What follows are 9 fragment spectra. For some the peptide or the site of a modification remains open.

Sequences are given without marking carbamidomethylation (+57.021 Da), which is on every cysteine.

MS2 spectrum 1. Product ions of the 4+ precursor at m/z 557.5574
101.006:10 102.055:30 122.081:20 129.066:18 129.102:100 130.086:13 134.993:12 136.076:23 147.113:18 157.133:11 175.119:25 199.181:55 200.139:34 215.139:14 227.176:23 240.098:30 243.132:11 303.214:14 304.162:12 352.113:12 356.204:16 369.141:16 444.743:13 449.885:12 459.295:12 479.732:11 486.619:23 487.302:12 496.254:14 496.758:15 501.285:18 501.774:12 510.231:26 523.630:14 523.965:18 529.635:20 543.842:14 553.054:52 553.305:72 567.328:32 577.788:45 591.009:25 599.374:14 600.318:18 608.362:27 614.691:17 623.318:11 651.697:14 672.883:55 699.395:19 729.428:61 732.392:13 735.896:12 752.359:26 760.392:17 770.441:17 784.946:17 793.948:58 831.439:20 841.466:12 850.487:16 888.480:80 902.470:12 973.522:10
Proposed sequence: QQEAALELEELKKKREER
Estimated confidence: 0.99
Matched intensity: 47% | Protein match: Caldesmon (CALD1, Q05682) | Protein's organism: Homo sapiens
Explained peaks: 102.055 is imm. E; 175.119 is y1; 215.139 is LE-CO internal; 240.098 is b2-NH3; 243.132 is LE internal; 304.162 is y2; 369.141 is b3-NH3; 486.619 is y11+++; 487.302 is y7++; 510.231 is b5-H2O; 529.635 is y12+++; 543.842 is y8++; 553.054 is parent-H2O++++; 553.305 is parent-NH3++++; 567.328 is y13+++; 591.009 is y14+++; 608.362 is y9++; 614.691 is y15+++; 623.318 is b6-H2O; 672.883 is y10++; 699.395 is y5-H2O; 729.428 is y11++; 752.359 is b7-H2O; 784.946 is y12-H2O++; 793.948 is y12++; 850.487 is y13++

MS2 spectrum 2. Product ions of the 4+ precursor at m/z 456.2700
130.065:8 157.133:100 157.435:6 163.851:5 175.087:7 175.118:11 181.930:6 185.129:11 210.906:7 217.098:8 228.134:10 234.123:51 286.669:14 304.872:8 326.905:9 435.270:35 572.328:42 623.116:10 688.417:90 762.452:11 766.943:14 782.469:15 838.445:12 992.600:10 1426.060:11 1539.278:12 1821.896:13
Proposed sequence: ALNFGLGRPLPLHFLR isolated at M+1
Estimated confidence: 0.50
Other candidates: ALN[Deamidated]FGLGRPLPLHFLR (0.40)
A deamidated peptide is hard to tell from a heavier isotope of the unmodified one.
Protein match: G2/mitotic-specific cyclin-B1 (CCNB1, P14635) | Protein's organism: Homo sapiens
Explained peaks for the leading candidate: 157.133 is a2; 175.118 is y1; 185.129 is b2; 228.134 is LN internal; 286.669 is y4++; 435.270 is y3; 572.328 is y4; 688.417 is y12++; 782.469 is y6; 992.600 is y8

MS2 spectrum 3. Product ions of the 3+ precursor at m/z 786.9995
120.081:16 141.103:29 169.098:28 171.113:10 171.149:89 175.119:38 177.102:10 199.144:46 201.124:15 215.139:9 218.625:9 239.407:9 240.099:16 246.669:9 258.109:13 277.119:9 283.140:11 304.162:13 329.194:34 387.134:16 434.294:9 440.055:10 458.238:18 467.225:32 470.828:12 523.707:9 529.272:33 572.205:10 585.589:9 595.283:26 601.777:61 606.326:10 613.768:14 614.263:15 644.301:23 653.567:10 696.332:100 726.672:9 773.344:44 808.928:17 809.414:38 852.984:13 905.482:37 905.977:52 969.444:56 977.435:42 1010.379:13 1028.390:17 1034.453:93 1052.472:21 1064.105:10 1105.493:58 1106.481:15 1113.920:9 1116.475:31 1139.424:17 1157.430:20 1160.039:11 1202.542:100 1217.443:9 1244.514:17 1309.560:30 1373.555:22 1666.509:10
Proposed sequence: VDGGGGGGGGGGGGEEPAGGFEDAEGPR
Estimated confidence: 0.90
Matched intensity: 37% | Protein match: Potassium/sodium hyperpolarization-activated cyclic nucleotide-gated channel 1 (HCN1, O60741) | Protein's organism: Homo sapiens
Explained peaks: 120.081 is imm. F; 175.119 is y1; 240.099 is AEG-H2O internal; 258.109 is AEG internal; 283.140 is PAGG internal; 329.194 is y3; 458.238 is y4; 529.272 is y5; 601.777 is y12++; 644.301 is y6; 773.344 is y7; 977.435 is y9; 1034.453 is y10; 1105.493 is y11; 1202.542 is y12

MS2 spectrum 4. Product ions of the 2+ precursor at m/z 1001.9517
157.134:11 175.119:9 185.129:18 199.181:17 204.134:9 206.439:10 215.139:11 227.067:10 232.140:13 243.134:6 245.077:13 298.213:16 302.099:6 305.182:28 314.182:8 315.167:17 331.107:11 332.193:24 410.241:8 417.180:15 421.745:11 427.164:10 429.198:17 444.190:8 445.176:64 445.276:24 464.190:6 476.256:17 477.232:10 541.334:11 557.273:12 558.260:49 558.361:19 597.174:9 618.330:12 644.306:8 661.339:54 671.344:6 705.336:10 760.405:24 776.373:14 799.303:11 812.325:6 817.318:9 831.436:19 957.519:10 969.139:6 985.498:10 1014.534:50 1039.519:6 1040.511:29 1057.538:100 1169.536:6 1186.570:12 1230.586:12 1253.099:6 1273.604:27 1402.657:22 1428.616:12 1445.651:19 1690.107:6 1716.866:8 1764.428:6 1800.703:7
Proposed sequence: LAEDEGDSEPEAVGQSR[Deamidated]GR
Estimated confidence: 0.85
Other candidates: LAEDEGDSEPEAVGQ[Deamidated]SRGR (0.10)
The peaks do not settle the modification site.
Matched intensity: 40% | Protein match: Tyrosine-protein kinase BAZ1B (BAZ1B, Q9UIG0) | Protein's organism: Homo sapiens
Explained peaks for the leading candidate: 157.134 is a2; 175.119 is y1; 185.129 is b2; 232.140 is y2; 302.099 is DEG internal; 429.198 is b4; 476.256 is y4; 644.306 is y6-NH3; 661.339 is y6; 760.405 is y7; 799.303 is b8-H2O; 817.318 is b8; 831.436 is y8; 1039.519 is y10-H2O; 1040.511 is y10-NH3; 1057.538 is y10; 1169.536 is y11-NH3; 1186.570 is y11; 1273.604 is y12; 1428.616 is y14-NH3; 1445.651 is y14

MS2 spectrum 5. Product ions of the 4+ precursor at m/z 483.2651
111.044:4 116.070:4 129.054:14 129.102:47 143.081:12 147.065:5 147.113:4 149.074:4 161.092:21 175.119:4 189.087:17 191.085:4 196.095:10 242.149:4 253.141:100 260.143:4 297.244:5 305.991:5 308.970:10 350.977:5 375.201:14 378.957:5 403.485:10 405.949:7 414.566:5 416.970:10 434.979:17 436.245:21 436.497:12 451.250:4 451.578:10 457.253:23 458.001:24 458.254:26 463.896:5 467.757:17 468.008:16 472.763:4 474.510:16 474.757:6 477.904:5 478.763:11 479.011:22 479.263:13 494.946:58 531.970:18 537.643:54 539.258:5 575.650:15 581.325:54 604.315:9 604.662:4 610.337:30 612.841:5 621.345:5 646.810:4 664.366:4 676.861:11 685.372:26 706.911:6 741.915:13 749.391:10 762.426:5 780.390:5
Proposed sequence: TSMKIQQNQSIRRPSR
Estimated confidence: 0.90
Matched intensity: 50% | Protein match: Rho-associated protein kinase 2 (ROCK2, O75116) | Protein's organism: Homo sapiens
Explained peaks: 161.092 is a2; 175.119 is y1; 189.087 is b2; 403.485 is y13++++; 414.566 is y10+++; 436.245 is y14++++; 436.497 is y14++++ iso1; 457.253 is y11+++; 458.001 is y15++++; 458.254 is y15++++ iso1; 478.763 is parent-H2O++++; 479.011 is parent-NH3++++; 479.263 is parent-NH3++++ iso1; 494.946 is y12+++; 537.643 is y13+++; 581.325 is y14+++; 610.337 is y15+++; 621.345 is y10++; 676.861 is y11-NH3++; 685.372 is y11++; 741.915 is y12++

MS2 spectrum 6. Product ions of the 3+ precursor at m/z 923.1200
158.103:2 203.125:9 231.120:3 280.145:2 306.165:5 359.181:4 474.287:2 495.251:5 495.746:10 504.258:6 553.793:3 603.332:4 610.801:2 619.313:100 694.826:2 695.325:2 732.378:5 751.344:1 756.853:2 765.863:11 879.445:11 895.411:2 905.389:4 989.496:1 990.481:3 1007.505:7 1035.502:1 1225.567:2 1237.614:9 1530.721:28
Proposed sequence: WSSLACN[Deamidated]IALDAVKMVQFEENGRK
Estimated confidence: 0.60
Other candidates: WSSLACNIALDAVKMVQFEENGRK isolated at M+1 (0.30)
A deamidated peptide is hard to tell from a heavier isotope of the unmodified one.
Protein match: T-complex protein 1 subunit gamma (CCT3, P49368) | Protein's organism: Homo sapiens
Explained peaks for the leading candidate: 203.125 is MV-CO internal; 231.120 is MV internal; 359.181 is MVQ internal; 474.287 is y4; 495.251 is y8-H2O++; 495.746 is y8-NH3++; 504.258 is y8++; 553.793 is y9++; 603.332 is y5; 610.801 is y10-NH3++; 619.313 is y10++; 732.378 is y6; 879.445 is y7; 989.496 is y8-H2O; 990.481 is y8-NH3; 1007.505 is y8; 1237.614 is y10

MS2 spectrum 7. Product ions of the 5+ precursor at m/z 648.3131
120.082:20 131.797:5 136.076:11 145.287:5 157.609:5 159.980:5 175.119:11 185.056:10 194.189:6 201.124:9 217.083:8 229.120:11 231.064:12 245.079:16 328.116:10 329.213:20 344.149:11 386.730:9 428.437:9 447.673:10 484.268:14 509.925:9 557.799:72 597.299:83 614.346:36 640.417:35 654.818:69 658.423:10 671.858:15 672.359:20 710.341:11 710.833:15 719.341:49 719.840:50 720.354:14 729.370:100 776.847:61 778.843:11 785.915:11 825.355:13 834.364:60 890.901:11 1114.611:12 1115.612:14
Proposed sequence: KRILEPDDFLDDLDDEDYEEDTPKRR
Estimated confidence: 0.99
Matched intensity: 91% | Protein match: Zinc finger protein ubi-d4 (DPF2, Q92785) | Protein's organism: Homo sapiens
Explained peaks: 120.082 is imm. F; 136.076 is imm. Y; 175.119 is y1; 201.124 is LD-CO internal; 217.083 is DT internal; 229.120 is LD internal; 231.064 is DD internal; 245.079 is DE internal; 328.116 is PDD internal; 329.213 is y5++; 344.149 is LDD internal; 386.730 is y6++; 484.268 is b8++; 557.799 is b9++; 597.299 is y9++; 614.346 is b10++; 640.417 is b5; 654.818 is y10++; 671.858 is b11++; 672.359 is b11++ iso1; 710.341 is y11-H2O++; 710.833 is y11-NH3++; 719.341 is y11++; 719.840 is y11++ iso1; 720.354 is b12-H2O++; 729.370 is b12++; 776.847 is y12++; 785.915 is b13++; 825.355 is y13-H2O++; 834.364 is y13++; 890.901 is y14++; 1114.611 is b9; 1115.612 is b9 iso1

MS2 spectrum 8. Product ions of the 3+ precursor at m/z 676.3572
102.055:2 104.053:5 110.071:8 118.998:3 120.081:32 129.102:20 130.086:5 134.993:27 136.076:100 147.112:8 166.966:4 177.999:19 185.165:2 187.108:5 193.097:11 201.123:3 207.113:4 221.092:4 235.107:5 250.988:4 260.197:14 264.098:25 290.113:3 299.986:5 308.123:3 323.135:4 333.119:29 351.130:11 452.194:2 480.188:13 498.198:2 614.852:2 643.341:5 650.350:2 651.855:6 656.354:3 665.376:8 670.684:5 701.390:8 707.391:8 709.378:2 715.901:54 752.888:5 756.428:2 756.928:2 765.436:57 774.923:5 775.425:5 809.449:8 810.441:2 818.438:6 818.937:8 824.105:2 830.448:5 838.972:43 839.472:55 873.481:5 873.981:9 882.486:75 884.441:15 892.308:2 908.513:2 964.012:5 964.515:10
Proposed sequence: [Carbamyl]-GYSFVTTAEREIVRDIK
Estimated confidence: 0.99
Matched intensity: 78%
Explained peaks: 102.055 is imm. E; 120.081 is imm. F; 129.102 is y1-H2O; 130.086 is y1-NH3; 136.076 is imm. Y; 147.112 is y1; 201.123 is VT internal; 207.113 is SF-CO internal; 235.107 is SF internal; 260.197 is y2; 264.098 is b2; 323.135 is a3; 333.119 is b3-H2O; 351.130 is b3; 480.188 is b4-H2O; 498.198 is b4; 614.852 is y10++; 665.376 is y11++; 670.684 is parent-NH3+++; 707.391 is y12-NH3++; 715.901 is y12++; 756.428 is y13-H2O++; 756.928 is y13-NH3++; 765.436 is y13++; 838.972 is y14++; 839.472 is y14++ iso1; 873.481 is y15-H2O++; 873.981 is y15-H2O++ iso1; 882.486 is y15++; 884.441 is b15++; 964.012 is y16++; 964.515 is y16++ iso1

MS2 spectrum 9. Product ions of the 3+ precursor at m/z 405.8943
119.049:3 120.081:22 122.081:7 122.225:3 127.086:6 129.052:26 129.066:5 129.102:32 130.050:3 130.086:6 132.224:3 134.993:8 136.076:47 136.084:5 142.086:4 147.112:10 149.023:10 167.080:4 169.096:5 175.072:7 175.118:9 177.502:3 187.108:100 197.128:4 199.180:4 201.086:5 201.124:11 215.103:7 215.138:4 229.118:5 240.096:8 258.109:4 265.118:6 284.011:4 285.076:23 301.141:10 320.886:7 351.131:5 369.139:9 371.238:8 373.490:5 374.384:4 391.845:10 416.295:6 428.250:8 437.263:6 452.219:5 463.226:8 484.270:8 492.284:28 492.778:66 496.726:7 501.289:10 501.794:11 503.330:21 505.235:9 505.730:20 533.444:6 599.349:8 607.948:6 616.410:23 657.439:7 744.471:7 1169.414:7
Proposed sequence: DVQEQLSRLK
Estimated confidence: 0.99
Matched intensity: 45% | Protein match: Rho-associated protein kinase 2 (ROCK2, O75116) | Protein's organism: Homo sapiens
Explained peaks: 129.102 is y1-H2O; 130.086 is y1-NH3; 147.112 is y1; 187.108 is a2; 215.103 is b2; 416.295 is y3; 428.250 is y7-H2O++; 437.263 is y7++; 492.284 is y8-H2O++; 492.778 is y8-NH3++; 501.289 is y8++; 501.794 is y8++ iso1; 503.330 is y4; 616.410 is y5; 744.471 is y6

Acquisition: The sample was taken from Homo sapiens. Protease for the digest: trypsin. Frag. method: HCD.